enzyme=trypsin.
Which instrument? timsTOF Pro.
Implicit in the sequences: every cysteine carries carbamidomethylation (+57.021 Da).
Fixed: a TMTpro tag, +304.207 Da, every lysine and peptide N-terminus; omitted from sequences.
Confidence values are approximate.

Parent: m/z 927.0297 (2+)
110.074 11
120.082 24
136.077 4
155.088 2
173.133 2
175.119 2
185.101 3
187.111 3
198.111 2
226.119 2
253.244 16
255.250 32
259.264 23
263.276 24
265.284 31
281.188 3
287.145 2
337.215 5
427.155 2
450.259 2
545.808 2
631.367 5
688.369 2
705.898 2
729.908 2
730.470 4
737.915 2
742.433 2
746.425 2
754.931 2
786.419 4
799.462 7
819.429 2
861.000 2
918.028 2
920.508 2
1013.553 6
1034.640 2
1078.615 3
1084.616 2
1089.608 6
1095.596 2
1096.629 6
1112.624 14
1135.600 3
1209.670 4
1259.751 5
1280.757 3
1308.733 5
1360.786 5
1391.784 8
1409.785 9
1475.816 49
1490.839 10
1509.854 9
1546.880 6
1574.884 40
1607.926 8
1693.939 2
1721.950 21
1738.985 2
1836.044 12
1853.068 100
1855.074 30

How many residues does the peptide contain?
A total of 13 residues.

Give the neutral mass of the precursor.
1852.045 Da, the result of (m/z minus 1.00728) times 2.

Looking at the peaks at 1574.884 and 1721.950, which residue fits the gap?
The spacing comes out at 147.066. That corresponds to phenylalanine (F), residue mass 147.068.

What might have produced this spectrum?
LRPLSYPQTDVFL
Probability correct: 95%

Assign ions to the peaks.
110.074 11 ?
120.082 24 F immonium
136.077 4 Y immonium
155.088 2 ?
173.133 2 ?
175.119 2 ?
185.101 3 ?
187.111 3 ?
198.111 2 ?
226.119 2 ?
253.244 16 ?
255.250 32 ?
259.264 23 ?
263.276 24 ?
265.284 31 ?
281.188 3 ?
287.145 2 ?
337.215 5 ?
427.155 2 ?
450.259 2 ?
545.808 2 ?
631.367 5 ?
688.369 2 ?
705.898 2 ?
729.908 2 b10-NH3²⁺
730.470 4 ?
737.915 2 ?
742.433 2 ?
746.425 2 ?
754.931 2 ?
786.419 4 ?
799.462 7 ?
819.429 2 y7
861.000 2 ?
918.028 2 parent-H2O²⁺
920.508 2 ?
1013.553 6 ?
1034.640 2 b6
1078.615 3 ?
1084.616 2 ?
1089.608 6 ?
1095.596 2 ?
1096.629 6 ?
1112.624 14 ?
1135.600 3 ?
1209.670 4 ?
1259.751 5 b8
1280.757 3 ?
1308.733 5 ?
1360.786 5 b9
1391.784 8 ?
1409.785 9 ?
1475.816 49 b10
1490.839 10 ?
1509.854 9 ?
1546.880 6 a11
1574.884 40 b11
1607.926 8 ?
1693.939 2 ?
1721.950 21 b12
1738.985 2 ?
1836.044 12 ?
1853.068 100 ?
1855.074 30 ?

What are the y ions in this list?
y7.

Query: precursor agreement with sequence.
By calculation the m/z is 927.0282, which means an error of +1.6 ppm.